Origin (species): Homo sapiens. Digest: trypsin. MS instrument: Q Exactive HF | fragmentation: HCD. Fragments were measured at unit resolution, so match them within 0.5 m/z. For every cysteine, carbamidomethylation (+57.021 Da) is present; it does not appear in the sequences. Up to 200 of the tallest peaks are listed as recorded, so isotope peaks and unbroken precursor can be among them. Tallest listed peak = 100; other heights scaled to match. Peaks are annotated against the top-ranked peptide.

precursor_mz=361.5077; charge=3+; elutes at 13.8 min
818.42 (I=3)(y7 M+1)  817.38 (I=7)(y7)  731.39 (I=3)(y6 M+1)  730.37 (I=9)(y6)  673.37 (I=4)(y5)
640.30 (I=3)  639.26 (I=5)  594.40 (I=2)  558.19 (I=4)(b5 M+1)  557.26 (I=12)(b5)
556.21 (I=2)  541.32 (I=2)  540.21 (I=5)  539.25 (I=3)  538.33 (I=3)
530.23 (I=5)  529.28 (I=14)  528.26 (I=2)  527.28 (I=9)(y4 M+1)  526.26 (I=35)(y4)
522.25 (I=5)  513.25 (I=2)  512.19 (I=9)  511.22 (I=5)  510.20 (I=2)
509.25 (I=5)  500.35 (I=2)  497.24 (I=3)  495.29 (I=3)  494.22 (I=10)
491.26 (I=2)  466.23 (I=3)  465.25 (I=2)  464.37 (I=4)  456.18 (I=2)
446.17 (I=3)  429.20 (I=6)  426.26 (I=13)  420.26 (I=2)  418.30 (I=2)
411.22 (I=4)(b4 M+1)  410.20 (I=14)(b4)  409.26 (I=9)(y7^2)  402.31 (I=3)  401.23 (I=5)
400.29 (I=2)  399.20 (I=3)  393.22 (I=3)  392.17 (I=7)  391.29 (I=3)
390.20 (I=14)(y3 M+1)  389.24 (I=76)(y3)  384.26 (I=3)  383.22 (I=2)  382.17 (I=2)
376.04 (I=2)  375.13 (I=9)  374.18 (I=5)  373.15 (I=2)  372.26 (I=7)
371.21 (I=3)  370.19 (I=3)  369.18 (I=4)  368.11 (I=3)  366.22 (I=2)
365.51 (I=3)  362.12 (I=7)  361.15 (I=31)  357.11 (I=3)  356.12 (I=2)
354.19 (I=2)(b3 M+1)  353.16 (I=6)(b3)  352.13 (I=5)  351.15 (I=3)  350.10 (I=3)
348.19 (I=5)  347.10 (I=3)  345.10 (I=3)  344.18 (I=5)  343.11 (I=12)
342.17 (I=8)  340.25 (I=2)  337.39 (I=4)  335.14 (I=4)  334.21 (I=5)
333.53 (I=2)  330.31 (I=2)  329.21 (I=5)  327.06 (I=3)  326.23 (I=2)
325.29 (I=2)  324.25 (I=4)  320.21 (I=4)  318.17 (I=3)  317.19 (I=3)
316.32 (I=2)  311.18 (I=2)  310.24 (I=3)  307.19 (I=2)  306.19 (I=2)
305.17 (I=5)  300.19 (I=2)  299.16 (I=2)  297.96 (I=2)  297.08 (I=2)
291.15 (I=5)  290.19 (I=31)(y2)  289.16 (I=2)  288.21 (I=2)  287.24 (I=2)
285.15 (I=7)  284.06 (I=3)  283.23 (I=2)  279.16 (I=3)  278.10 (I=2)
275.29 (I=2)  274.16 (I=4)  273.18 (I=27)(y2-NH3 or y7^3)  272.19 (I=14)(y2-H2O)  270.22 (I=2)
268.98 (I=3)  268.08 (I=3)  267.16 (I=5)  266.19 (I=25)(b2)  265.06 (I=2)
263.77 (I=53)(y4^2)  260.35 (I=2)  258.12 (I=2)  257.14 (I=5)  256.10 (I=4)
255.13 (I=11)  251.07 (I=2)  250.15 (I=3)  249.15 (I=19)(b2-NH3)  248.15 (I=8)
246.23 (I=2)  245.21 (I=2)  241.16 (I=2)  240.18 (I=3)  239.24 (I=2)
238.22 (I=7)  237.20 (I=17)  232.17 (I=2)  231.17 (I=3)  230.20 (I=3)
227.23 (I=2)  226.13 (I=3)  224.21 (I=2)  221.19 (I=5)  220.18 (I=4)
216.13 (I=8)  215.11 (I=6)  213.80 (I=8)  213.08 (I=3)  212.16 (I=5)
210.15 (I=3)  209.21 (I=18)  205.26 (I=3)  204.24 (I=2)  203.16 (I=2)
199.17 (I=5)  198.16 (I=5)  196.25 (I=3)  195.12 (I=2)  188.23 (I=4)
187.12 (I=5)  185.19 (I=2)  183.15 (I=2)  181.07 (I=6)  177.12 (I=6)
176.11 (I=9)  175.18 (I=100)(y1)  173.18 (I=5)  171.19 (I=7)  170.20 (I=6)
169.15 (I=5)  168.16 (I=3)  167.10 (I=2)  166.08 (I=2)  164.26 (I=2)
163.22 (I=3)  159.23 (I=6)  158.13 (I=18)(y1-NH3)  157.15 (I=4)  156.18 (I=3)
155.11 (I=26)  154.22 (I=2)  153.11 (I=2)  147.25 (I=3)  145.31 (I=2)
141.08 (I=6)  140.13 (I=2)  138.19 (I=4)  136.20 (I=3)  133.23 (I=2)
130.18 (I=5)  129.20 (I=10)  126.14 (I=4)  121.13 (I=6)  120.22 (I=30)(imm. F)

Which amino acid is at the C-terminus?
R (arginine).

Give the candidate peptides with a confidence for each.
HQSGFHVDR, 99%

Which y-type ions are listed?
y1, y2, y3, y4, y5, y6 and y7.

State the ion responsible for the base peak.
For m/z 175.18, the assignment is y1: the last residue (R), charge 1+.

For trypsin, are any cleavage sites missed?
There are none.